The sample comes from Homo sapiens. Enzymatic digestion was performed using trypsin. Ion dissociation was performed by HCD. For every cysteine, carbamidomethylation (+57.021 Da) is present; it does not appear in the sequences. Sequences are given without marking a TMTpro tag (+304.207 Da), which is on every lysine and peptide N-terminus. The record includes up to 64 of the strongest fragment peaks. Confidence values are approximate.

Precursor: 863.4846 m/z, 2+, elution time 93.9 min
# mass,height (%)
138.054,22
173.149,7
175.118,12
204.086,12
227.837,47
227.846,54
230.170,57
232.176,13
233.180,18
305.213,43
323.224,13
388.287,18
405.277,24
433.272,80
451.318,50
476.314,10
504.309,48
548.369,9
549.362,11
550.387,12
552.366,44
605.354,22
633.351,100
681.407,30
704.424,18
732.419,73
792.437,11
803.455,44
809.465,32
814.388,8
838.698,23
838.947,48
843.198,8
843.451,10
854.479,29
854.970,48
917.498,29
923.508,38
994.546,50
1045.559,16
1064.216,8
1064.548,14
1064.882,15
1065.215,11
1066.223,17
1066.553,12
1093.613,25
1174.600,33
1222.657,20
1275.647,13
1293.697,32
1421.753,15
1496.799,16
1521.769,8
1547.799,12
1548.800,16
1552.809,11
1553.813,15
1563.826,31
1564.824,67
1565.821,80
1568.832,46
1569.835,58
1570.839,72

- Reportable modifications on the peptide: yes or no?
  The answer is no.

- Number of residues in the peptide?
  The peptide is 10 residues long.

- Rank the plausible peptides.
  {"QAEVANQETK": "very strong"}

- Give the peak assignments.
  305.21 = intact tag; 405.28 = a1; 433.27 = b1; 451.32 = y1; 476.31 = a2; 504.31 = b2; 552.37 = y2; 605.35 = a3; 633.35 = b3; 681.41 = y3; 704.42 = a4; 732.42 = b4; 792.44 = y4-NH3; 803.46 = b5; 809.47 = y4; 854.48 = precursor-H2O²⁺; 854.97 = precursor-NH3²⁺; 917.50 = b6; 923.51 = y5; 994.55 = y6; 1045.56 = b7; 1093.61 = y7; 1174.60 = b8; 1222.66 = y8; 1275.65 = b9; 1293.70 = y9

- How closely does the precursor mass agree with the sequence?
  The calculated m/z comes out at 863.4850, for an error of -0.4 ppm.

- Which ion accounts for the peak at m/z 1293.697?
  mz=1293.697; ion=y9; description=the last 9 residues (AEVANQETK), charge 1+

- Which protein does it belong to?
  Non-histone chromosomal protein HMG-14 (HMGN1, P05114), residues 62 to 71.

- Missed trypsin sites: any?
  No site was missed.